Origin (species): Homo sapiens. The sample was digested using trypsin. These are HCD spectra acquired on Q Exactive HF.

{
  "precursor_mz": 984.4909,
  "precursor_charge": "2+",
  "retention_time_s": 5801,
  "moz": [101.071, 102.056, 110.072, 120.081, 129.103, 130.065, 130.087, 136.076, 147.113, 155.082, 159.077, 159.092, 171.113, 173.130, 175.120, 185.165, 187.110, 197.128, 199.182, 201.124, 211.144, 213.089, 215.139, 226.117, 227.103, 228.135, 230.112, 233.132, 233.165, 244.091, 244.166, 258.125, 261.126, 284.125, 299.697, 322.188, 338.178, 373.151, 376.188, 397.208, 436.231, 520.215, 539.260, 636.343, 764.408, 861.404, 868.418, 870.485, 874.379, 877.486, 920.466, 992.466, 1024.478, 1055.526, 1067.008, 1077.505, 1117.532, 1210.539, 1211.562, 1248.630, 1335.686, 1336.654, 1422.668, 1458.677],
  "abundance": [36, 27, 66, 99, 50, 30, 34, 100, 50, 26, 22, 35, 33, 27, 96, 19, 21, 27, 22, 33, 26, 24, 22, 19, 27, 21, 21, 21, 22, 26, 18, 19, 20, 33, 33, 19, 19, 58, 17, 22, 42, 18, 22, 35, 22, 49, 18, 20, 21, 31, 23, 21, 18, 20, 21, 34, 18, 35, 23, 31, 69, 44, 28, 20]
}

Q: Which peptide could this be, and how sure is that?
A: AWDFLSENQLQTVNFR
Posterior probability: 99%

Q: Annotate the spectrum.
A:
101.071	Q immonium
102.056	E immonium
120.081	F immonium
159.092	W immonium
175.120	y1
258.125	b2
322.188	y2
373.151	b3
376.188	int(DFL)
436.231	y3
520.215	b4
636.343	y5
764.408	y6
877.486	y7
1248.630	y10
1335.686	y11

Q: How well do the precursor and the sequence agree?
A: With a calculated m/z of 984.4841, the error comes to +6.9 ppm.

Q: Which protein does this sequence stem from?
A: Centromere protein N (CENPN, Q96H22), residues 27 to 42.

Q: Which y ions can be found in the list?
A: y1, y2, y3, y5, y6, y7, y10 and y11.

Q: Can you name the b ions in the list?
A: b2, b3 and b4.